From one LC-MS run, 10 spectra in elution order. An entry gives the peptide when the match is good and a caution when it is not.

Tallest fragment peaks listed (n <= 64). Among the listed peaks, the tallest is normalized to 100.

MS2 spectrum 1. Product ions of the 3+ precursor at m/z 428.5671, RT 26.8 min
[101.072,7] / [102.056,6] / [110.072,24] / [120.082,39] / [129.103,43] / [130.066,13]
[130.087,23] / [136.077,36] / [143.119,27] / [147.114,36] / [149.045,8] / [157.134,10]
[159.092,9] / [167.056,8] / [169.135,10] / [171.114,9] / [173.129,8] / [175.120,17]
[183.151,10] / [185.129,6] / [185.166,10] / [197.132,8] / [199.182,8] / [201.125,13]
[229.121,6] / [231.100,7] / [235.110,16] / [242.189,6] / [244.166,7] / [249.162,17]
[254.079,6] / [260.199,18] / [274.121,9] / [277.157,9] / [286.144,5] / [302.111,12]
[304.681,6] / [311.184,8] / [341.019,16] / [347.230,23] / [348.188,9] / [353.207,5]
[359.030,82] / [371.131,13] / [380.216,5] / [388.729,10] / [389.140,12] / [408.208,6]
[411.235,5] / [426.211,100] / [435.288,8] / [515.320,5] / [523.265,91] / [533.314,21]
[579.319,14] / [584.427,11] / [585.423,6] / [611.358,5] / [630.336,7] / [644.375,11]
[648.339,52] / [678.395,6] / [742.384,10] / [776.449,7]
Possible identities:
* [Carbamidomethyl]-RPDPIDWSLK 70%
Identified fragments:
147.114: y1
260.199: y2
347.230: y3
533.314: y4
648.339: y5
311.184: b2
426.211: b3
523.265: b4
129.103: y1-H2O
130.087: y1-NH3
242.189: y2-H2O
159.092: imm. W

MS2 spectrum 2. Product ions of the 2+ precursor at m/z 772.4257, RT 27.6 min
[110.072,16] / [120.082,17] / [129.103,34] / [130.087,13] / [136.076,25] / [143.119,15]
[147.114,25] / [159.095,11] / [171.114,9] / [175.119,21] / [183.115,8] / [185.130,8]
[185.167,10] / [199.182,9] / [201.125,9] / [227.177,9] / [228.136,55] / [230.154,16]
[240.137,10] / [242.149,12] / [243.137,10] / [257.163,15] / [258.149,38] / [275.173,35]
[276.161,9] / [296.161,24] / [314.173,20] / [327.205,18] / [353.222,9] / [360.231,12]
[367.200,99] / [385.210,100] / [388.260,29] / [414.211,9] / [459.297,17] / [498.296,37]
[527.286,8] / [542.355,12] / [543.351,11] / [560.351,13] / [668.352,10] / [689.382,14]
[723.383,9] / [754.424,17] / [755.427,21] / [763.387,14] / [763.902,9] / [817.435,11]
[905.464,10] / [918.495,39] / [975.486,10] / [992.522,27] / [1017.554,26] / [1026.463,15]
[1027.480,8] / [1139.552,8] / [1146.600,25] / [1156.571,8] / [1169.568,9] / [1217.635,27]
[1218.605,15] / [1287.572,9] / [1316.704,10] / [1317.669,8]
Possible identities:
* LNVAEVTQSE[Methyl]IAQK 85%
Identified fragments:
147.114: y1
275.173: y2
459.297: y4
689.382: y6
817.435: y7
918.495: y8
1017.554: y9
1146.600: y10
1217.635: y11
1316.704: y12
228.136: b2
327.205: b3
527.286: b5
129.103: y1-H2O
130.087: y1-NH3
257.163: y2-H2O
258.149: y2-NH3
763.902: prec-NH3^2

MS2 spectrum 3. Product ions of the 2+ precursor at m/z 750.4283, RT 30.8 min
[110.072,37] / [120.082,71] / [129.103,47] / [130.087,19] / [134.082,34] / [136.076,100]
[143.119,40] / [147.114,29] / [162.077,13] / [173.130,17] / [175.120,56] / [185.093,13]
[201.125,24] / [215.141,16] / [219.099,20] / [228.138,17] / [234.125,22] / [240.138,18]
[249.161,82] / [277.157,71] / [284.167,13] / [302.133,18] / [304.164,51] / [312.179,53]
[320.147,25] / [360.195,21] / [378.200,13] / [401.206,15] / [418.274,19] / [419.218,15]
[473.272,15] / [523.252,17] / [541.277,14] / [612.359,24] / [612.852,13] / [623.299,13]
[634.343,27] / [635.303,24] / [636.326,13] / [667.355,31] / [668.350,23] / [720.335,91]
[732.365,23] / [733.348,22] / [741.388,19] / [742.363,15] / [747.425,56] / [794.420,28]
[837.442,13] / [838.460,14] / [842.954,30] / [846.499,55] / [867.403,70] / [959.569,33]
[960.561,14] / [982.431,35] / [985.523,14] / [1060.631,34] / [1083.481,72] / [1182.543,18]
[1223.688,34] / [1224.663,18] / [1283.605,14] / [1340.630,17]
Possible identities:
* YLYTLVITDK[Methyl]EK 65%
* YLYTLVITDKE[Methyl]K 20%
Identified fragments (first sequence):
147.114: y1
418.274: y3
634.343: y5
747.425: y6
846.499: y7
959.569: y8
1060.631: y9
1223.688: y10
612.359: y10^2
277.157: b2
541.277: b4
612.852: b10^2
129.103: y1-H2O
130.087: y1-NH3
523.252: b4-H2O
668.350: b11-H2O^2
249.161: a2
136.076: imm. Y

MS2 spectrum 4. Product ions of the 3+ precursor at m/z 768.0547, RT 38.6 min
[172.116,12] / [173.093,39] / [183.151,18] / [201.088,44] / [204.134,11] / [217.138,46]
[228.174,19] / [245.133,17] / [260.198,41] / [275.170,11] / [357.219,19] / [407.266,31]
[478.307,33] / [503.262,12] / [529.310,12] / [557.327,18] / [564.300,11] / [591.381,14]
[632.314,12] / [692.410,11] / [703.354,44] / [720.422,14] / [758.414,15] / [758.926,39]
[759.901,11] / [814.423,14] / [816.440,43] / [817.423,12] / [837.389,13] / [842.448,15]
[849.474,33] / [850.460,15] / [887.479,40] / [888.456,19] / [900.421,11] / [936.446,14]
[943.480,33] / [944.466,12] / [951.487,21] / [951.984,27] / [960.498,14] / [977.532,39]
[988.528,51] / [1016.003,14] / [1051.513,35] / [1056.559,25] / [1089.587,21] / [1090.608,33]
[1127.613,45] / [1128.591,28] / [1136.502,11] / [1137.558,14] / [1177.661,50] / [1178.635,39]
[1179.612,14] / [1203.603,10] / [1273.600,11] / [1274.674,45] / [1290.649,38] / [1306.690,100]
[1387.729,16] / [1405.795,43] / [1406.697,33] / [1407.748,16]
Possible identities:
* AEAESMYQIKYE[Methyl]ELQSLAGK 15%
* AEAESMYQIKYEE[Methyl]LQSLAGK 15%
* AEAESMYQIK[Methyl]YEELQSLAGK 5%
Identified fragments (first sequence):
204.134: y2
275.170: y3
988.528: y9
842.448: y14^2
951.487: y16^2
1016.003: y17^2
1051.513: y18^2
201.088: b2
173.093: a2
951.984: y16^2 13C

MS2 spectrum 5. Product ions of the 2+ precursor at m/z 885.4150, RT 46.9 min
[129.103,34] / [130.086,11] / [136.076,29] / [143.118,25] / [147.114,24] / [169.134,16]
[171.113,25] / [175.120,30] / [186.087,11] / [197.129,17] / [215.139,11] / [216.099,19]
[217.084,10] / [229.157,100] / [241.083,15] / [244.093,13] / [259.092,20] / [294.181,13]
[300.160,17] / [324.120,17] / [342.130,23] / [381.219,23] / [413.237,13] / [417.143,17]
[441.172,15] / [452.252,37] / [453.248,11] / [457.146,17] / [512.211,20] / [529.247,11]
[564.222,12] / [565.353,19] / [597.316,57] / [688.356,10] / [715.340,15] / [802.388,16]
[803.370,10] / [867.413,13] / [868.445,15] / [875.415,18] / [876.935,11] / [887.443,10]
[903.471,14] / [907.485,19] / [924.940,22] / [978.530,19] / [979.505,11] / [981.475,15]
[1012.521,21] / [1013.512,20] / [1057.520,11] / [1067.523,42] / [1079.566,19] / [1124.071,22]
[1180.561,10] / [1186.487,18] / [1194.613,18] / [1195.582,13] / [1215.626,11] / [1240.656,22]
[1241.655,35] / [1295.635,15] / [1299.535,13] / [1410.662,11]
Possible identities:
* [Formyl]-ETTDTDTADQVIASFK 80%
* ET[Formyl]TDTDTADQVIASFK 5%
Identified fragments (first sequence):
147.114: y1
294.181: y2
381.219: y3
452.252: y4
907.485: y8
978.530: y9
1079.566: y10
1194.613: y11
1295.635: y12
1410.662: y13
259.092: b2
129.103: y1-H2O
130.086: y1-NH3
241.083: b2-H2O
342.130: b3-H2O

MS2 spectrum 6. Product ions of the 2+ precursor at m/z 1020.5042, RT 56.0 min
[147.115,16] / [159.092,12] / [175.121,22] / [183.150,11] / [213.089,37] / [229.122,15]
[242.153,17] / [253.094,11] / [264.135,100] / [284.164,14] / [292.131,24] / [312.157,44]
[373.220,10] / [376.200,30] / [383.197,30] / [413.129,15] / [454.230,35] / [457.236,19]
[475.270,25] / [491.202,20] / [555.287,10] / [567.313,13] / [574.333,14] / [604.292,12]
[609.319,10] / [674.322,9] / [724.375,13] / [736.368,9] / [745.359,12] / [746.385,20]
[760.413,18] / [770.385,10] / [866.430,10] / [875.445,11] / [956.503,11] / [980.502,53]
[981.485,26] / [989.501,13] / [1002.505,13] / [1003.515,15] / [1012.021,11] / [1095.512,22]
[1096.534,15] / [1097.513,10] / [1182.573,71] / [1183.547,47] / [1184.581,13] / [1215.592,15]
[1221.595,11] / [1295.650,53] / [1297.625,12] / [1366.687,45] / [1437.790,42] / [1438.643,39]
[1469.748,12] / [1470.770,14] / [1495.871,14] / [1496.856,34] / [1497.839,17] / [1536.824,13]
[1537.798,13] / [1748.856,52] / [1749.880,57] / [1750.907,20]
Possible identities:
* [Carbamidomethyl]-AYPDVAALSDGYWVVSNR 65%
Identified fragments:
175.121: y1
376.200: y3
475.270: y4
574.333: y5
760.413: y6
980.502: y8
1095.512: y9
1182.573: y10
1295.650: y11
1366.687: y12
1536.824: y14
1748.856: y16
292.131: b2
674.322: b6
745.359: b7
866.430: y16-NH3^2
264.135: a2
242.153: internal VAA
312.157: internal PDV
383.197: internal PDVA
454.230: internal PDVAA
159.092: imm. W

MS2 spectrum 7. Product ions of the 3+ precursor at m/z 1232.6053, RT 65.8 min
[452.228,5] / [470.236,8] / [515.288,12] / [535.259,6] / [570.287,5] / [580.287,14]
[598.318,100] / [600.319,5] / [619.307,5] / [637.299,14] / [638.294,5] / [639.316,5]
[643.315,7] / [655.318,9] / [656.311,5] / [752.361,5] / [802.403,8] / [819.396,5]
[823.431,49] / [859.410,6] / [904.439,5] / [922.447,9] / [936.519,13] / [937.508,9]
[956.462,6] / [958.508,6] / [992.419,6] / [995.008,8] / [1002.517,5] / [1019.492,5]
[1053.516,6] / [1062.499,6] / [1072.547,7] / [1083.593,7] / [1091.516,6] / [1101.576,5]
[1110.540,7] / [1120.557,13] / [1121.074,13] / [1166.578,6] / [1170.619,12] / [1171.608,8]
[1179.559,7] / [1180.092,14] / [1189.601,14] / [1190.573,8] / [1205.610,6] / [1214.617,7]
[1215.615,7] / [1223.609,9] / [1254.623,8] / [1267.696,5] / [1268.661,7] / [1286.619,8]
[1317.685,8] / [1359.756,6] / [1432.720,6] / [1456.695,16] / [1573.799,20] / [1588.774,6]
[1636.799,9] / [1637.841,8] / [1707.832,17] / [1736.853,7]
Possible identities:
* TGDAGPVGPP[Oxidation]GPP[Oxidation]GPP[Oxidation]GPPGPPSAGFDFSFLPQPPQEK 30%
Identified fragments:
598.318: y5
823.431: y7
936.519: y8
1083.593: y9
1170.619: y10
1317.685: y11
1432.720: y12
1636.799: y14
1707.832: y15
995.008: y18^2
1120.557: y21^2
1205.610: y23^2
655.318: b8
752.361: b9
1019.492: b12
1286.619: b15
1456.695: b17
637.299: b8-H2O

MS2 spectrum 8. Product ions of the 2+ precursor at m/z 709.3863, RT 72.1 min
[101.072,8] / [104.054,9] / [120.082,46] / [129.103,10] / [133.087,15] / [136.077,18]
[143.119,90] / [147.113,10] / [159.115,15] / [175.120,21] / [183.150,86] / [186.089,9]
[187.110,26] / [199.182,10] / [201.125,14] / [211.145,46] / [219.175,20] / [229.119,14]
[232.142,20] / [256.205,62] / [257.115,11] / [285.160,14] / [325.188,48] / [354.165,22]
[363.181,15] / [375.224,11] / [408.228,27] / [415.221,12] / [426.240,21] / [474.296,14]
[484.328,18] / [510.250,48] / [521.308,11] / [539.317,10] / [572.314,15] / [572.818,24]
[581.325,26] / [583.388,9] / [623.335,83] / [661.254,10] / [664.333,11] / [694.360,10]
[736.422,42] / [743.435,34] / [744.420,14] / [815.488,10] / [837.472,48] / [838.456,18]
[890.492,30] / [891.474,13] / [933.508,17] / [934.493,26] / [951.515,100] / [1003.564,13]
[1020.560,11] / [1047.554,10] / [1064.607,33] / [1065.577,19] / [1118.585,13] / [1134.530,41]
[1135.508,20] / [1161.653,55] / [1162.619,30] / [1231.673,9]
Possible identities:
* [Formyl]-EVPLNTIIFMGR 90%
Identified fragments:
175.120: y1
232.142: y2
363.181: y3
510.250: y4
623.335: y5
736.422: y6
837.472: y7
951.515: y8
1064.607: y9
1161.653: y10
581.325: y10^2
257.115: b2
354.165: b3
933.508: y8-H2O
934.493: y8-NH3
572.818: y10-NH3^2
664.333: b6-H2O
890.492: b8-H2O
891.474: b8-NH3
229.119: a2
183.150: internal PL-CO
211.145: internal PL
325.188: internal PLN
426.240: internal PLNT
104.054: imm. M
120.082: imm. F

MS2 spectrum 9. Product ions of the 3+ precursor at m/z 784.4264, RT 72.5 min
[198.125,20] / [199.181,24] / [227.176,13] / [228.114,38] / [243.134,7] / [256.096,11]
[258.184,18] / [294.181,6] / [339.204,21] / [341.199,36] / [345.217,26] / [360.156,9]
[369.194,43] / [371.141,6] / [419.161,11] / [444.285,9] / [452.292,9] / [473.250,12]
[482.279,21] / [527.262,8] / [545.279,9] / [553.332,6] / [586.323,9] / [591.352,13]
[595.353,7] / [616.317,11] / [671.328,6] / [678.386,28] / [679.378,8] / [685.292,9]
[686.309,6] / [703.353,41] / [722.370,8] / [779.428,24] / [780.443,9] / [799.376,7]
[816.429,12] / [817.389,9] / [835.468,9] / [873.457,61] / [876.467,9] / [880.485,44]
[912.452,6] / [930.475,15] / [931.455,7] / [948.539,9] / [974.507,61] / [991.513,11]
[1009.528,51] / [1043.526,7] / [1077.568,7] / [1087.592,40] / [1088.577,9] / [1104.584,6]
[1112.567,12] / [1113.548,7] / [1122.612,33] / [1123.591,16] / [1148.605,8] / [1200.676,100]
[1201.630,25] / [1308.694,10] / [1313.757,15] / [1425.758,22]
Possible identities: unidentified

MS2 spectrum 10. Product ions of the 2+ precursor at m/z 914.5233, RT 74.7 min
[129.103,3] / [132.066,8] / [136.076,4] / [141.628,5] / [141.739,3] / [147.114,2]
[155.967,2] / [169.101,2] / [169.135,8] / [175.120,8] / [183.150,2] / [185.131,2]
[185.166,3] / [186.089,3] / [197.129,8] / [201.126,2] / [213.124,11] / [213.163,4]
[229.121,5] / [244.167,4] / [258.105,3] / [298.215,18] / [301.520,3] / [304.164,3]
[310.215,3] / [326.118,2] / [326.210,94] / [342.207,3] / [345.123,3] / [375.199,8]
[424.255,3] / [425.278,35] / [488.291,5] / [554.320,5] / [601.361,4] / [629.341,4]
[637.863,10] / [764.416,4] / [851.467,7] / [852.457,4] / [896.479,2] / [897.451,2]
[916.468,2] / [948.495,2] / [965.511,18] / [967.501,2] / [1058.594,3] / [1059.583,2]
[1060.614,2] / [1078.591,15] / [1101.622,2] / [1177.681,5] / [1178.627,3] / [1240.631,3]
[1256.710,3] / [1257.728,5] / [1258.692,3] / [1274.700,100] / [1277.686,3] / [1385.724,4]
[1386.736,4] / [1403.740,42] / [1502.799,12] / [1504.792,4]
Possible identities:
* [Formyl]-ALLVEPVINSYLLAER 90%
Identified fragments:
175.120: y1
304.164: y2
375.199: y3
488.291: y4
601.361: y5
851.467: y7
965.511: y8
1078.591: y9
1274.700: y11
637.863: y11^2
1403.740: y12
1502.799: y13
213.124: b2
326.210: b3
425.278: b4
554.320: b5
948.495: y8-NH3
1256.710: y11-H2O
629.341: y11-NH3^2
1385.724: y12-H2O
1386.736: y12-NH3
185.131: a2
298.215: a3
169.135: internal PV-CO
197.129: internal PV
201.126: internal VE-CO
229.121: internal VE
310.215: internal PVI
424.255: internal PVIN
136.076: imm. Y

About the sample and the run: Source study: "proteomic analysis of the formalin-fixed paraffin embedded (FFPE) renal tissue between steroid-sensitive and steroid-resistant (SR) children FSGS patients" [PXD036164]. The sample is from Homo sapiens. Recorded for this sample: material: kidney biopsy, formalin-fixed paraffin-embedded; clinical group: focal segmental glomerulosclerosis (children). For digestion, trypsin was used. Measured on Q Exactive HF (HCD).